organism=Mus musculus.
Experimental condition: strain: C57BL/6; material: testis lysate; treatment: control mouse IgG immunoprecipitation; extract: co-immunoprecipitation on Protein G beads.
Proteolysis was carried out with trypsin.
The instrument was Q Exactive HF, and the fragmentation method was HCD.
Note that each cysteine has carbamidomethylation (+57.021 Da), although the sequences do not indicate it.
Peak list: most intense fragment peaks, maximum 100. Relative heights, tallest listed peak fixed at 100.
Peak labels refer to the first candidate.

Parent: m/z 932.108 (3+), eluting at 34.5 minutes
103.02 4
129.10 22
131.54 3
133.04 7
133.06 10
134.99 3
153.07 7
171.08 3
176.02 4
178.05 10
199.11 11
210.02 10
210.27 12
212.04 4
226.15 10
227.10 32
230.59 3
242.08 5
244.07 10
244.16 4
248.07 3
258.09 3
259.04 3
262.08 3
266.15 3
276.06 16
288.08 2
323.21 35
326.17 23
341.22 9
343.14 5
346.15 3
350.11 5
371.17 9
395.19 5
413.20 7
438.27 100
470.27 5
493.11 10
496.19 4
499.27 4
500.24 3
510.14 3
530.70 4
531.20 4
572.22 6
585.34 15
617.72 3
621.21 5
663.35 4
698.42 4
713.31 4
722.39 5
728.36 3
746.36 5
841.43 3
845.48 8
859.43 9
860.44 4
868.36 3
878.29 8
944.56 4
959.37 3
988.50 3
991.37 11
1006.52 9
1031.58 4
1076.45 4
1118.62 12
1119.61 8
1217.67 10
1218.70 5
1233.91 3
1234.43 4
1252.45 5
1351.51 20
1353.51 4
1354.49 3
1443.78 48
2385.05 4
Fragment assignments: 244.16 is y2; 341.22 is y3; 438.27 is y4; 585.34 is y5; 698.42 is y6; 845.48 is y7; 944.56 is y8; 1031.58 is y9; 1118.62 is y10; 1217.67 is y11; 1443.78 is y13; 722.39 is y13++; 276.06 is b2; 493.11 is b4; 621.21 is b5; 878.29 is b7; 991.37 is b8; 496.19 is b8++; 1252.45 is b10; 1351.51 is b11; 226.15 is y2-H2O; 323.21 is y3-H2O; 1234.43 is b10-H2O; 617.72 is b10-H2O++; 248.07 is a2; 199.11 is int(PE-CO); 227.10 is int(PE); 244.07 is int(CT-H2O); 258.09 is int(PC); 262.08 is int(CT); 326.17 is int(VPE); 346.15 is int(GCK); 371.17 is int(PCI); 470.27 is int(FPPK); 499.27 is int(KPCI); 531.20 is int(PCIC); 133.04 is immonium C(cam)
What it could be:
- DCGCKPCICTVPEVSSVFIFPPKP [almost certain, 99%]
Mods: only the fixed ones | Theoretical neutral mass: 2793.2998 Da | Bonds covered: 17 of 23 | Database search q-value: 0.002 | Precursor neutral mass: 2793.302 Da | Residues the ladder does not order: D1-C2, G3-C4, P6-C7, C9-T10, P12-E13, K23-P24